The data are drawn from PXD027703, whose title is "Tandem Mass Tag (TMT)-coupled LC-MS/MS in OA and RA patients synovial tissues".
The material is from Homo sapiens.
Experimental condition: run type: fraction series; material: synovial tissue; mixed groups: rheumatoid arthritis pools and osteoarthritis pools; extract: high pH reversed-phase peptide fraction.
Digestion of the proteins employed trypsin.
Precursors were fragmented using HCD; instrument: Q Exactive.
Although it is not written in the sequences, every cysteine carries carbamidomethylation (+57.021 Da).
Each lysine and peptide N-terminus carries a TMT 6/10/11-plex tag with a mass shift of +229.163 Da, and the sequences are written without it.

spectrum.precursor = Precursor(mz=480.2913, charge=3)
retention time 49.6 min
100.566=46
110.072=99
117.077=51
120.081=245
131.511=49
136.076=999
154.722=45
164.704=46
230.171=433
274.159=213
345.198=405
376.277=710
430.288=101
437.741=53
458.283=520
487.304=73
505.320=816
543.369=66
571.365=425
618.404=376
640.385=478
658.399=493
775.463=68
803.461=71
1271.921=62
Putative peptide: DLISYLEK
P(correct): 0.95
Formula: C61[13C]8H113N11[15N]2O19
Explained intensity: 85%
Backbone bonds with an ion: 7 of 7
Neutral mass: 1437.852 Da
Residues the ladder does not order: none
Peaks accounted for:
376.277: y1
505.320: y2
618.404: y3
345.198: b1
458.283: b2
571.365: b3
658.399: b4
487.304: y2-H2O
640.385: b4-H2O
430.288: a2
543.369: a3
136.076: imm. Y
230.171: whole tag